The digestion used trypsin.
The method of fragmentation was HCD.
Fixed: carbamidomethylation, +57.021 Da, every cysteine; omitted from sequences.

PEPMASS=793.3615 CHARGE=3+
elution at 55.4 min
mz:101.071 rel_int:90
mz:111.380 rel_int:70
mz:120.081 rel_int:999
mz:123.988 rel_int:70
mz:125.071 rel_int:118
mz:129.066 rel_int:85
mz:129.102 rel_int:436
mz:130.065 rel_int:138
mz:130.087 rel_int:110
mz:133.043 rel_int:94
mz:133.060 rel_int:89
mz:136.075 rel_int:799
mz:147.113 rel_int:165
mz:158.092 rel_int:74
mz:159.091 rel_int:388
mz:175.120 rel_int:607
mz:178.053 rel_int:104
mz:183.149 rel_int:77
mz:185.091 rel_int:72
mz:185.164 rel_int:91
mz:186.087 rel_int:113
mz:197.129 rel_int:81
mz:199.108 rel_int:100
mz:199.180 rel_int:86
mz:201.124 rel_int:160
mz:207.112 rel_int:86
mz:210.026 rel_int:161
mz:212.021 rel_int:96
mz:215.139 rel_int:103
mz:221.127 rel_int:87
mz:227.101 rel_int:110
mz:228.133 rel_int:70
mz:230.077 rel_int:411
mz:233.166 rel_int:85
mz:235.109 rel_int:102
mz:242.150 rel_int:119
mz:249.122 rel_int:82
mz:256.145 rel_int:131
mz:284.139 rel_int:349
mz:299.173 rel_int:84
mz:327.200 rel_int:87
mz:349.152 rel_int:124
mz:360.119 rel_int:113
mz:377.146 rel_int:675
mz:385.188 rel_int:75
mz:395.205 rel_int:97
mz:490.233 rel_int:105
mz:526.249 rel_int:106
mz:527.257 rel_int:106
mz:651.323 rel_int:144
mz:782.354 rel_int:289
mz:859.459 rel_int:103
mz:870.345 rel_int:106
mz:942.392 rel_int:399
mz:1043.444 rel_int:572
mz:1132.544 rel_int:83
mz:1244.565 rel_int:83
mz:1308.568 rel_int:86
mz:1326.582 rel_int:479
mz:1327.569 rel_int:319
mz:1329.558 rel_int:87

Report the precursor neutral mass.
2377.063 Da, from (m/z − 1.00728) × 3.

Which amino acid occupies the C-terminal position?
Arginine, written R.

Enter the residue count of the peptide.
19 residues.

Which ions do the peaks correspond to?
175.120 -> y1, 395.205 -> y3, 651.323 -> y5, 782.354 -> y6, 942.392 -> y7, 1043.444 -> y8, 1326.582 -> y10, 230.077 -> b2, 377.146 -> b3, 490.233 -> b4, 158.092 -> y1-NH3, 1308.568 -> y10-H2O, 360.119 -> b3-NH3, 1132.544 -> b10-NH3, 349.152 -> a3, 186.087 -> int GQ, 197.129 -> int TL-H2O, 215.139 -> int TL, 256.145 -> int PW-CO, 284.139 -> int PW, 299.173 -> int IGQ, 385.188 -> int PWT, 101.071 -> immonium Q, 120.081 -> immonium F, 133.043 -> immonium C(cam), 136.075 -> immonium Y, 159.091 -> immonium W

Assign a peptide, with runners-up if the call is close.
1) NDFIGQYTLPWTCMQQGYR | 0.99

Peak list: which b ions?
b2, b3 and b4.